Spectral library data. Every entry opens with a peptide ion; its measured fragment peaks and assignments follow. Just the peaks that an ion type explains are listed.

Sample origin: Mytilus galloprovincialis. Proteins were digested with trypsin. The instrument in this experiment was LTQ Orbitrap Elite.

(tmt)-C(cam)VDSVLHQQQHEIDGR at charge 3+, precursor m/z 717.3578
110.0711 999 H immonium
158.0920 73 y1-NH3
175.1196 66 y1
230.1698 328 intact tag
232.1400 557 y2
390.2014 83 b1
489.2696 127 b2
584.8042 81 b8^2
589.2936 149 y5
604.2971 264 b3
691.3284 716 b4
726.3519 160 y6
762.3975 321 a5
772.3888 85 b5-H2O
790.3951 684 b5
903.4828 300 b6
982.4743 209 y8
1110.5295 139 y9
Assignment confidence: 99%